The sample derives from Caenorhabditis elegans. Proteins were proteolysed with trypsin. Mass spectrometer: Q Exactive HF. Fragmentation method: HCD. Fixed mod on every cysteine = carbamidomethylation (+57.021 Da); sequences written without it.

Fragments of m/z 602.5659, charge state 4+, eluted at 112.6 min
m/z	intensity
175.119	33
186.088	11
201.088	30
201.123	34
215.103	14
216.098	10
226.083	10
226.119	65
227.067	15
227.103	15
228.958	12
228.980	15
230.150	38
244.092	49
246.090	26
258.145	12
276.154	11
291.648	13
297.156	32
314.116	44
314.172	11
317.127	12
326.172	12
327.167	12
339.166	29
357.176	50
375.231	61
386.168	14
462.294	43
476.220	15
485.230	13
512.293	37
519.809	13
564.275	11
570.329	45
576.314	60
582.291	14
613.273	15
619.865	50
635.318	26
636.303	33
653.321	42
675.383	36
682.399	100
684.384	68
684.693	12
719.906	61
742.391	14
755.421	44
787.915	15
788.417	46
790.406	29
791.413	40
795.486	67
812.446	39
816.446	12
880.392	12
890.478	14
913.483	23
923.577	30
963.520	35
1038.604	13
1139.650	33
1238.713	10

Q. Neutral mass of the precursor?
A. Evaluating 4 × (m/z − 1.00728) gives 2406.234 Da.

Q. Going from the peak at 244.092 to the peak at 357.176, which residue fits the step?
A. The observed gap, 113.084, agrees with the residue mass of leucine or isoleucine (L/I), 113.084.

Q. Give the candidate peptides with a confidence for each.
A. QDLPQAMNAAEVTDKLGLHSLR
Assignment confidence: very high
Other contenders: none found

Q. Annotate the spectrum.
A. 175.119 y(1), 375.231 y(3), 512.293 y(4), 682.399 y(6), 795.486 y(7), 923.577 y(8), 462.294 y(8)^2, 1038.604 y(9), 519.809 y(9)^2, 1139.650 y(10), 570.329 y(10)^2, 1238.713 y(11), 619.865 y(11)^2, 684.384 y(12)^2, 719.906 y(13)^2, 755.421 y(14)^2, 812.446 y(15)^2, 913.483 y(17)^2, 244.092 b(2), 357.176 b(3), 582.291 b(5), 653.321 b(6), 675.383 y(12)-H2O^2, 226.083 b(2)-H2O, 227.067 b(2)-NH3, 339.166 b(3)-H2O, 564.275 b(5)-H2O, 635.318 b(6)-H2O, 636.303 b(6)-NH3, 880.392 b(8)-H2O, 216.098 a(2), 186.088 int(NA), 201.088 int(AE), 201.123 int(VT), 226.119 int(PQ), 246.090 int(MN), 297.156 int(PQA), 317.127 int(AMN), 326.172 int(DLP), 386.168 int(NAAE), 613.273 int(PQAMNA)

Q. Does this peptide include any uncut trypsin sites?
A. 1, C-terminal to K15.

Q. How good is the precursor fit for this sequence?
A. The theoretical value, m/z 602.5654, yields a relative error of +0.8 ppm.

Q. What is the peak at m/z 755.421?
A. That peak, m/z 755.421, is y(14)^2: the last 14 residues (AAEVTDKLGLHSLR), charge 2+.

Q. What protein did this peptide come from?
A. ADP-ribosylation factor 1-like 2 (arf-1, Q10943), residues 128 to 149.